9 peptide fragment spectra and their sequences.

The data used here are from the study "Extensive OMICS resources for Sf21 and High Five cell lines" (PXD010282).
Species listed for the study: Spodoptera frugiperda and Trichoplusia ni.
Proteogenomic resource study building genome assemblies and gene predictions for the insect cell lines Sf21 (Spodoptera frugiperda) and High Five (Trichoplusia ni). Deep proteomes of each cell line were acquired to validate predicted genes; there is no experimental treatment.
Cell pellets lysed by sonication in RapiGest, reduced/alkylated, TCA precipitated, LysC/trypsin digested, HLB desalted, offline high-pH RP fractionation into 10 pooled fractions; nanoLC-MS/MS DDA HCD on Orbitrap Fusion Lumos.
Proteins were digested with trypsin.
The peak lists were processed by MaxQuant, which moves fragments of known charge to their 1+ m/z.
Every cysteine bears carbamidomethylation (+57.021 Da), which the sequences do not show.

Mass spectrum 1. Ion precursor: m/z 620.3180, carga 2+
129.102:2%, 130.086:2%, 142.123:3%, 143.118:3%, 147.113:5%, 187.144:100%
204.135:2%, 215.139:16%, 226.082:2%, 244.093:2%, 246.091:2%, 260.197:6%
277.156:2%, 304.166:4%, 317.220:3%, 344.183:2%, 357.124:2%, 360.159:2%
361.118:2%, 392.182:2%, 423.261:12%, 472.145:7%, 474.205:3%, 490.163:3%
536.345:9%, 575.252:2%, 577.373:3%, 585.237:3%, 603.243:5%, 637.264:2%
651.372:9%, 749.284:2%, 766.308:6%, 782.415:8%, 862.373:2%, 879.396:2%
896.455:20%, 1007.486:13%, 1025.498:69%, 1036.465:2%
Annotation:
| m/z | ion |
|---|---|
| 147.113 | y1 +K |
| 260.197 | y2 +L |
| 423.261 | y3 +Y |
| 536.345 | y4 +L |
| 651.372 | y5 +D |
| 782.415 | y6 +M |
| 896.455 | y7 +N |
| 1025.498 | y8 +E |
| 215.139 | b2 +TI |
| 344.183 | b3 +E |
| 129.102 | y1-H2O |
| 130.086 | y1-NH3 |
| 1007.486 | y8-H2O |
| 187.144 | a2 |
| 226.082 | int EN-H2O |
| 244.093 | int EN |
| 246.091 | int NM |
| 277.156 | int LY |
| 360.159 | int MDL |
| 361.118 | int NMD |
| 392.182 | int DLY |
| 474.205 | int NMDL |
| 490.163 | int ENMD |
Putative peptide: TIENMDLYLK (very strong)

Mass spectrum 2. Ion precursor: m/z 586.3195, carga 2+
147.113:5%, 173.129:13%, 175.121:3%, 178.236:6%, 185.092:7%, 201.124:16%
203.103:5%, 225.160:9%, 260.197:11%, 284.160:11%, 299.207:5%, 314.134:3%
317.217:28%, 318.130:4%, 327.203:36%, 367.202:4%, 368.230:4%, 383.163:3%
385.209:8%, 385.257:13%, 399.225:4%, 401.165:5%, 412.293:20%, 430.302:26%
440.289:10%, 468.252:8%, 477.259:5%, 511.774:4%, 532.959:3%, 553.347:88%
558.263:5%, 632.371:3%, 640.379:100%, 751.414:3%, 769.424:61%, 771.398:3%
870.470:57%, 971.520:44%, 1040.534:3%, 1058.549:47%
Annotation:
| m/z | ion |
|---|---|
| 175.121 | y1 +R |
| 385.257 | y3 +PI |
| 553.347 | y5 +PA |
| 640.379 | y6 +S |
| 769.424 | y7 +E |
| 870.470 | y8 +T |
| 971.520 | y9 +T |
| 1058.549 | y10 +S |
| 201.124 | b2 +LS |
| 368.230 | y3-NH3 |
| 751.414 | y7-H2O |
| 477.259 | y9-H2O^2 |
| 1040.534 | y10-H2O |
| 284.160 | b3-H2O |
| 173.129 | a2 |
| 185.092 | int SP |
| 203.103 | int TT |
| 314.134 | int ESP |
| 318.130 | int TES |
Putative peptide: LSTTESPAPIR (very strong)

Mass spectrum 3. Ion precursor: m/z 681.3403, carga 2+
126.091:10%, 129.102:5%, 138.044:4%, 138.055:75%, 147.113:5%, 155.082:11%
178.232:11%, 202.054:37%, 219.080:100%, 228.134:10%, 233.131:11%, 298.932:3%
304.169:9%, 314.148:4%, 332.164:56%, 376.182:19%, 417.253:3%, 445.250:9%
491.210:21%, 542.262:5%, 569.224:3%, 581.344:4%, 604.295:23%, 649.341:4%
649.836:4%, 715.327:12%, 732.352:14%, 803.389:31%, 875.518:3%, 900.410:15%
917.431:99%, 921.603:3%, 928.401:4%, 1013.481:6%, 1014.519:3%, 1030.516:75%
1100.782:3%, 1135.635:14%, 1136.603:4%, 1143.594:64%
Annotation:
| m/z | ion |
|---|---|
| 147.113 | y1 +K |
| 376.182 | y3 +ND |
| 491.210 | y4 +D |
| 604.295 | y5 +L |
| 732.352 | y6 +Q |
| 803.389 | y7 +A |
| 917.431 | y8 +N |
| 1030.516 | y9 +L |
| 1143.594 | y10 +I |
| 219.080 | b2 +AM(+15.99) |
| 332.164 | b3 +I |
| 445.250 | b4 +L |
| 129.102 | y1-H2O |
| 715.327 | y6-NH3 |
| 900.410 | y8-NH3 |
| 1013.481 | y9-NH3 |
| 155.082 | b2-CH4SO |
| 542.262 | b5-NH3 |
| 304.169 | a3 |
| 417.253 | a4 |
| 649.341 | precursor-CH4SO^2 |
| 228.134 | int LN |
| 314.148 | int NAQ |
Putative peptide: AM(+15.99)ILNAQLDNDK (very strong)

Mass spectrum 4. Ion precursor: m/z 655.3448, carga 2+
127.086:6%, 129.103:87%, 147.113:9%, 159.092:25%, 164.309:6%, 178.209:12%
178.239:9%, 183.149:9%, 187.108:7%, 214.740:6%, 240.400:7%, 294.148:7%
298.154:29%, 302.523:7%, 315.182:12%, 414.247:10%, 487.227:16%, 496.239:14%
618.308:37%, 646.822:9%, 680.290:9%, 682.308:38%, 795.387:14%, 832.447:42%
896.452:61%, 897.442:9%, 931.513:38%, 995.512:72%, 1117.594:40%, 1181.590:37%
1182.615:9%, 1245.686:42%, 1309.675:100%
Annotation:
| m/z | ion |
|---|---|
| 147.113 | y1 +K |
| 294.148 | y2 +M(+15.99) |
| 496.239 | y4 +TT |
| 682.308 | y6 +GE |
| 795.387 | y7 +I |
| 896.452 | y8 +T |
| 995.512 | y9 +V |
| 1181.590 | y10 +W |
| 315.182 | b2 +KW |
| 414.247 | b3 +V |
| 129.103 | y1-H2O |
| 618.308 | y6-CH4SO |
| 832.447 | y8-CH4SO |
| 931.513 | y9-CH4SO |
| 1117.594 | y10-CH4SO |
| 298.154 | b2-NH3 |
| 646.822 | precursor-NH3^2 |
| 1309.675 | precursor |
| 159.092 | imm. W |
Putative peptide: KWVTIGETTM(+15.99)K (very strong)

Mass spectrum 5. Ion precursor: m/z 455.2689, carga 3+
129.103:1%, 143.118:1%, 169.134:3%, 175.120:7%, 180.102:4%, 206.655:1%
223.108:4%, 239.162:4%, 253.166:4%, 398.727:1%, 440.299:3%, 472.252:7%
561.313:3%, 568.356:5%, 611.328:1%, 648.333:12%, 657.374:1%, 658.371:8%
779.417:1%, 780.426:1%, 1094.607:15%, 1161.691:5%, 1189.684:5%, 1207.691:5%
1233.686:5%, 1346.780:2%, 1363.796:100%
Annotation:
| m/z | ion |
|---|---|
| 175.120 | y1 +R |
| 472.252 | y4 +PAE |
| 398.727 | y7^2 +PAR |
| 1094.607 | y10 +GIQ |
| 440.299 | b4 |
| 568.356 | b5 +Q |
| 1189.684 | b11 |
| 611.328 | y5-NH3 |
| 779.417 | y7-NH3 |
| 1233.686 | y11-NH3 |
| 253.166 | b2-NH3 |
| 1161.691 | a11 |
| 1363.796 | precursor |
Putative peptide: LRGIQPARPAER (strong)

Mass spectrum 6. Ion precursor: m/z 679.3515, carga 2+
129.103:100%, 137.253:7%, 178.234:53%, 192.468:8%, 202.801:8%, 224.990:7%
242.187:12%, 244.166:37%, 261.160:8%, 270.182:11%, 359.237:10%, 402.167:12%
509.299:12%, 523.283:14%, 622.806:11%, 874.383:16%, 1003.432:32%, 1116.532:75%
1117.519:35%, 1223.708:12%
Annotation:
| m/z | ion |
|---|---|
| 244.166 | y2 +PK |
| 874.383 | y9 |
| 1003.432 | y10 +E |
| 1116.532 | y11 +L |
| 622.806 | y12^2 +K |
| 242.187 | b2 +IK |
| 129.103 | y1-H2O |
Putative peptide: IKLEDGADNGTPK (strong)

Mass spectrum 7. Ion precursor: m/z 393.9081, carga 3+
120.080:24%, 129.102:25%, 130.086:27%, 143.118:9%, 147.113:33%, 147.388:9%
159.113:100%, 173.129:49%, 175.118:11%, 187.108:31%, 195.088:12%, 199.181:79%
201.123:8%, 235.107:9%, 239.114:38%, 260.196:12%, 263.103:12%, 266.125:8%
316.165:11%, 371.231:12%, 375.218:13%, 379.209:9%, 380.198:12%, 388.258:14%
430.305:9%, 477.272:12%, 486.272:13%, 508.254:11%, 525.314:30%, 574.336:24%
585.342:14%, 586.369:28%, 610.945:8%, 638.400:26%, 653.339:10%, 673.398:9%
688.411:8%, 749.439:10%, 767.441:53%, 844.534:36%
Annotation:
| m/z | ion |
|---|---|
| 147.113 | y1 +K |
| 260.196 | y2 +I |
| 388.258 | y3 +Q |
| 525.314 | y4 +H |
| 638.400 | y5 +L |
| 767.441 | y6 +E |
| 477.272 | y8^2 +SV |
| 129.102 | y1-H2O |
| 130.086 | y1-NH3 |
| 371.231 | y3-NH3 |
| 375.218 | y6-H2O^2 |
| 199.181 | a2 |
| 379.209 | int LHQ |
| 508.254 | int ELHQ |
Putative peptide: LISVELHQIK (very strong)

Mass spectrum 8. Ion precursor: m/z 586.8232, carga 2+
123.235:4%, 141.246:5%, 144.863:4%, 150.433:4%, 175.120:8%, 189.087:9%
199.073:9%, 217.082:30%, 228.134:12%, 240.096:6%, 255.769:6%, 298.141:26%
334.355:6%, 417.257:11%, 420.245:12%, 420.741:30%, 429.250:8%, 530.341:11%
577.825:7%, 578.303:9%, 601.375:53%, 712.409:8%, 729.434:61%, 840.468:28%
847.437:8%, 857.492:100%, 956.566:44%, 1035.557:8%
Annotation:
| m/z | ion |
|---|---|
| 175.120 | y1 +R |
| 417.257 | y3 +NK |
| 530.341 | y4 +I |
| 601.375 | y5 +A |
| 729.434 | y6 +Q |
| 857.492 | y7 +Q |
| 429.250 | y7^2 |
| 956.566 | y8 +V |
| 217.082 | b2 +DT |
| 712.409 | y6-NH3 |
| 840.468 | y7-NH3 |
| 420.741 | y7-NH3^2 |
| 199.073 | b2-H2O |
| 298.141 | b3-H2O |
| 189.087 | a2 |
| 577.825 | precursor-H2O^2 |
| 578.303 | precursor-NH3^2 |
| 228.134 | int VQ |
Putative peptide: DTVQQAINKR (very strong)

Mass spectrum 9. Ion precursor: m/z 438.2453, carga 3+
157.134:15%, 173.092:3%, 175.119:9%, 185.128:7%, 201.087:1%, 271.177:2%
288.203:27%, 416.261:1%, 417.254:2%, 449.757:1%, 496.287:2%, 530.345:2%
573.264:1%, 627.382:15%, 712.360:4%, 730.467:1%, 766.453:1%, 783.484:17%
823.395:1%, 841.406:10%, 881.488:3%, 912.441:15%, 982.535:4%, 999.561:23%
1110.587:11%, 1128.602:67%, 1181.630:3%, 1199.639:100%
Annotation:
| m/z | ion |
|---|---|
| 175.119 | y1 +R |
| 288.203 | y2 +I |
| 627.382 | y5 +PLE |
| 783.484 | y6 +R |
| 449.757 | y7^2 +D |
| 999.561 | y8 +T |
| 1128.602 | y9 +E |
| 1199.639 | y10 +A |
| 185.128 | b2 +LA |
| 271.177 | y2-NH3 |
| 766.453 | y6-NH3 |
| 881.488 | y7-NH3 |
| 982.535 | y8-NH3 |
| 1110.587 | y9-H2O |
| 1181.630 | y10-H2O |
| 157.134 | a2 |
| 173.092 | int AE-CO |
| 201.087 | int AE |
| 496.287 | int RPLE |
Putative peptide: LAETDRPLEIR (very strong)